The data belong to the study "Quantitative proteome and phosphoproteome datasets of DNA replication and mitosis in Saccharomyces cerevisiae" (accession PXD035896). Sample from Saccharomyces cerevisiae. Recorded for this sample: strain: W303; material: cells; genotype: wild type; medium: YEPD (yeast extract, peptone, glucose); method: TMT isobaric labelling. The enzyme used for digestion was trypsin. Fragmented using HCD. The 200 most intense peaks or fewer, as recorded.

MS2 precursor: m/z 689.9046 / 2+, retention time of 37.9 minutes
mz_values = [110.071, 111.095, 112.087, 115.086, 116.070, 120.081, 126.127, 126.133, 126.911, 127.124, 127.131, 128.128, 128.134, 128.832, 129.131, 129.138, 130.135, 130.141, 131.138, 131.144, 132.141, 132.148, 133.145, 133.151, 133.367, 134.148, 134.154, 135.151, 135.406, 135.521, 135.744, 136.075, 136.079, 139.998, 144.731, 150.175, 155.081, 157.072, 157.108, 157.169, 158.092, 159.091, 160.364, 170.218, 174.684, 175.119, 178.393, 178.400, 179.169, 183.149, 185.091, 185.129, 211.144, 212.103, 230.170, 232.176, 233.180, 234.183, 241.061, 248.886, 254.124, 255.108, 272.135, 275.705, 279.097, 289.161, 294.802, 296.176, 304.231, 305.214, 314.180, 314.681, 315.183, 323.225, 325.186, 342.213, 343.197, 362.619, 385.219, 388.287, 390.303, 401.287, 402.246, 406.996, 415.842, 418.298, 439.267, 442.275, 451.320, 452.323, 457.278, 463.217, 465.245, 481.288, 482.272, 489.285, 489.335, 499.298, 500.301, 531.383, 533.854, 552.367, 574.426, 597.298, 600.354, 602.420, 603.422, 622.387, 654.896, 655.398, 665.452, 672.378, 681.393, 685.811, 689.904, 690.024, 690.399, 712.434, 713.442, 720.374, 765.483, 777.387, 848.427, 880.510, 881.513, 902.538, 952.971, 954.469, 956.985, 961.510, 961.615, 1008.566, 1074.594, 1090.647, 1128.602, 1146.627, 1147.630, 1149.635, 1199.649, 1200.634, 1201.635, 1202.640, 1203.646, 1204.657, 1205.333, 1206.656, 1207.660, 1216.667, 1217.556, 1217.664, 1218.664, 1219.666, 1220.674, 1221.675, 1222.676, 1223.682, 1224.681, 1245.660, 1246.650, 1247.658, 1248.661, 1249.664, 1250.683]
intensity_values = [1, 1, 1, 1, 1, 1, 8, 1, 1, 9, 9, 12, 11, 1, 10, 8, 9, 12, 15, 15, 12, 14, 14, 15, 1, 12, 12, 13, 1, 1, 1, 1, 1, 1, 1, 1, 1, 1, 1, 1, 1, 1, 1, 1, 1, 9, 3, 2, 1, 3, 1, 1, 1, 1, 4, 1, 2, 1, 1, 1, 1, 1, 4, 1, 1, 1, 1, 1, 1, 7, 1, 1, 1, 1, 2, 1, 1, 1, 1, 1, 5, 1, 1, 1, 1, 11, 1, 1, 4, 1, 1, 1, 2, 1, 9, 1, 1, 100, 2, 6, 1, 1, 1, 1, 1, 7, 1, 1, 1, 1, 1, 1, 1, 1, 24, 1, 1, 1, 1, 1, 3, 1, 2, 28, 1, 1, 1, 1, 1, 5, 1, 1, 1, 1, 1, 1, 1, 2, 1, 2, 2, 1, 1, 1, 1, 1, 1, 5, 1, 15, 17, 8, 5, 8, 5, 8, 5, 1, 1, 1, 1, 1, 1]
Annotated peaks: y1 (175.12), y2 (289.16), y3 (402.25), y4 (499.30), y6 (777.39), y7 (848.43), y8 (961.51), b1 (418.30), b2 (531.38), b3 (602.42), b4 (765.48), b5 (880.51), b7 (1090.65), y1-H2O (157.11), y1-NH3 (158.09), y2-NH3 (272.14), y3-NH3 (385.22), y4-H2O (481.29), y4-NH3 (482.27), y5-NH3 (597.30), a1 (390.30), a3 (574.43), prec-NH3++ (681.39), prec++ (689.90), internal-PI-CO (183.15), internal-LA (185.13), internal-PI (211.14), internal-YD (279.10), internal-PIN (325.19), internal-LAYD (463.22), imm(R-NH3) (112.09), imm(Y) (136.08), intact tag (305.21), reporter (126.13), reporter (126.13), reporter (127.12), reporter (127.13), reporter (128.13), reporter (128.13), reporter (129.13), reporter (129.14), reporter (130.14), reporter (130.14), reporter (131.14), reporter (131.14), reporter (132.14), reporter (132.15), reporter (133.15), reporter (133.15), reporter (134.15), reporter (134.15), reporter (135.15), y4 M+1 (500.30), b3 M+1 (603.42), prec++ M+1 (690.40), b5 M+1 (881.51)
Shortlist:
1) [+304.2071]-LLAYDPINR - 99%
Precursor error: +0.4 ppm; Backbone bonds with an ion: 8 of 8; Measured neutral mass: 1377.795 Da